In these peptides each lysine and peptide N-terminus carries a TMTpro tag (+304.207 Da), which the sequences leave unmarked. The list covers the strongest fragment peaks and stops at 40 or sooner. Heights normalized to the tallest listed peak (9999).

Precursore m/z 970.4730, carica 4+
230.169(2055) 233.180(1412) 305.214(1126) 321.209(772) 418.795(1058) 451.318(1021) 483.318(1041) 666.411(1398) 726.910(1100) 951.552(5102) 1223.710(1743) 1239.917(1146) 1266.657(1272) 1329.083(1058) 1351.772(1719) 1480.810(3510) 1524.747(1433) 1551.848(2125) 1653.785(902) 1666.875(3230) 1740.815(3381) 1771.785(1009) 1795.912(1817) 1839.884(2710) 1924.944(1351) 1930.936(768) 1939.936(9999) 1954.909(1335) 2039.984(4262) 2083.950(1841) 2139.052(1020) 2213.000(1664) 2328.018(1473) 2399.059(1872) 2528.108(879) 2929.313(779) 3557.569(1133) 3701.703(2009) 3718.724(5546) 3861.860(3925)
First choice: KVEEEQEADEEDVSEEEAEDREGASK (confidence 0.99)
Mods: only the fixed ones
Elemental formula: C141[13C]21H259N35[15N]6O67
Explained intensity: 73%
Bond coverage: 17 of 25
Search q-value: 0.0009
From protein: Thioredoxin-related transmembrane protein 1 (Tmx1, Q8VBT0)
Measured neutral mass: 3877.863 Da
Residues whose order the peaks leave open: K1-V2, A18-D20, R21-E22, G23-S25
Peak identities: p++ = 1939.936; y6 = 951.552; b12 = 2039.984; b7 = 1480.810; y13 = 1740.815; b9 = 1666.875; y14 = 1839.884; b8 = 1551.848; y19 = 2399.059; y16 = 2083.950; b10 = 1795.912; b5 = 1223.710; b6 = 1351.772; y17 = 2213.000; y18 = 2328.018; y11 = 1524.747; y4 = 666.411; b11 = 1924.944; y15 = 1954.909; y9 = 1266.657; tag ion = 305.214; b2++ = 418.795; b3++ = 483.318; y1 = 451.318; b13 = 2139.052; y12 = 1653.785; y20 = 2528.108

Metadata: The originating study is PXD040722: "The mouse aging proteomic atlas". Sample origin: Mus musculus. Recorded for this sample: strain: C57BL/6J; genotype: wild type; mixed in run: ages 6, 15, 24 and 30 months. Enzyme used for proteolysis: trypsin. Instrument = Orbitrap Fusion Lumos.